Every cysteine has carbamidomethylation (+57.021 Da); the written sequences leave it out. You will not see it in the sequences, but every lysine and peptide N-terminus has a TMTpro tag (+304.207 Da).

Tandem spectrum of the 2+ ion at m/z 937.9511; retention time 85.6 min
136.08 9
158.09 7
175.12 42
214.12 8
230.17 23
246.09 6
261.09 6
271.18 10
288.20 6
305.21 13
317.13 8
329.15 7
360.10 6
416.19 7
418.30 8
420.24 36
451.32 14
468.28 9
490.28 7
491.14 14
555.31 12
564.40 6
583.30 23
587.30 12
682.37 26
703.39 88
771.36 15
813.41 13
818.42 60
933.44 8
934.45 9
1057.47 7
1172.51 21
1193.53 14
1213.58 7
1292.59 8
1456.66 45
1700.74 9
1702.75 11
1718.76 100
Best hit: DYVMEDDVNMAIR
How sure: 99%
Mods: only the fixed ones
Chemical formula: C73[13C]7H128N18[15N]2O27S2
Calculated mass: 1873.8875 Da
Precursor error: +0.1 ppm
Explained intensity: 67%
Backbone bonds with an ion: 10 of 12
From protein: DNA replication licensing factor MCM2 (Mcm2, P97310)
Location: 784-796
Species: Mus musculus
Precursor neutral mass: 1873.888 Da
Order taken from the database: V8-N9, M10-A11
Labelled peaks: imm(Y) 136.08, y1-17 158.09, y1 175.12, int(VN) 214.12, int(NM) 246.09, int(ME) 261.09, y2-17 271.18, y2 288.20, whole tag 305.21, int(NMA) 317.13, int(DVN) 329.15, int(EDD) 360.10, int(VNMA) 416.19, b1 420.24, y4 490.28, int(MEDD) 491.14, a2 555.31, b2 583.30, y5-17 587.30, b3 682.37, y6 703.39, b4 813.41, y7 818.42, y8 933.44, y8 M+1 934.45, b6 1057.47, b7 1172.51, y10 1193.53, y11 1292.59

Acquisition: The biological material was derived from Mus musculus. Conditions of this sample: material: chondrocytes; extract: total protein (unenriched); fraction: 11. Proteolysis was carried out with trypsin. Spectra from Orbitrap Fusion Lumos.